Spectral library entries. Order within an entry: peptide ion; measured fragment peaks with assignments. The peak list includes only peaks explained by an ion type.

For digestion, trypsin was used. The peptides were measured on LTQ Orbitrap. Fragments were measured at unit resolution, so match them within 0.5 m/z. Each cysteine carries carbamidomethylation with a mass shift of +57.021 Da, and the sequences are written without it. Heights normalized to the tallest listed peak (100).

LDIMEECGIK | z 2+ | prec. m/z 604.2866
* ion 228.9: 13 b2
* ion 317.1: 8 y3
* ion 341.9: 15 b3
* ion 473.1: 17 b4
* ion 477.2: 18 y4
* ion 490.4: 54 y8(2+)
* ion 547.9: 34 y9(2+)
* ion 584.1: 12 b5-H2O
* ion 588.2: 14 y5-H2O
* ion 595.4: 44 prec-H2O(2+)
* ion 717.2: 24 y6-H2O
* ion 731.2: 9 b6
* ion 735.2: 81 y6
* ion 736.2: 27 y6 iso1
* ion 866.2: 100 y7
* ion 867.2: 36 y7 iso1
* ion 891.1: 7 b7
* ion 979.2: 52 y8
* ion 980.2: 23 y8 iso1
Estimated confidence: 99%

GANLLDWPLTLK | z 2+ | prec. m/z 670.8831
* ion 260.2: 9 y2
* ion 328.1: 14 a4
* ion 339.1: 2 b4-NH3
* ion 356.0: 21 b4
* ion 357.0: 3 b4 iso1
* ion 361.1: 11 y3
* ion 362.2: 2 y3 iso1
* ion 441.1: 9 a5
* ion 452.0: 36 b5-NH3
* ion 453.1: 7 b5-NH3 iso1
* ion 469.1: 57 b5
* ion 470.2: 9 b5 iso1
* ion 474.3: 3 y4
* ion 566.2: 7 b6-H2O
* ion 567.2: 11 b6-NH3
* ion 568.2: 5 b6-NH3 iso1
* ion 571.3: 61 y5
* ion 572.3: 14 y5 iso1
* ion 584.2: 36 b6
* ion 585.2: 11 b6 iso1
* ion 606.8: 10 y10(2+)
* ion 662.1: 31 prec-H2O(2+)
* ion 752.2: 4 b7-H2O
* ion 753.2: 14 b7-NH3
* ion 754.3: 5 b7-NH3 iso1
* ion 757.3: 67 y6
* ion 758.3: 24 y6 iso1
* ion 770.2: 53 b7
* ion 771.3: 17 b7 iso1
* ion 867.2: 2 b8
* ion 872.3: 100 y7
* ion 873.3: 43 y7 iso1
* ion 980.3: 16 b9
* ion 981.4: 6 b9 iso1
* ion 985.3: 63 y8
* ion 986.4: 27 y8 iso1
* ion 1063.4: 3 b10-H2O
* ion 1098.6: 2 y9
Estimated confidence: 99%

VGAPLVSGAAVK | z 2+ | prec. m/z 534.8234
* ion 421.4: 100 y9(2+)
* ion 438.0: 7 b5
* ion 445.3: 5 y5
* ion 446.3: 1 y5 iso1
* ion 456.6: 16 y10(2+)
* ion 519.2: 3 b6-H2O
* ion 525.6: 4 prec-H2O(2+)
* ion 624.3: 2 b7
* ion 631.2: 10 y7
* ion 632.3: 2 y7 iso1
* ion 744.4: 4 y8
* ion 745.3: 1 y8 iso1
* ion 841.3: 36 y9
* ion 842.4: 15 y9 iso1
* ion 922.2: 6 b11
* ion 923.3: 3 b11 iso1
* ion 969.3: 3 y11
* ion 970.4: 1 y11 iso1
Estimated confidence: 99%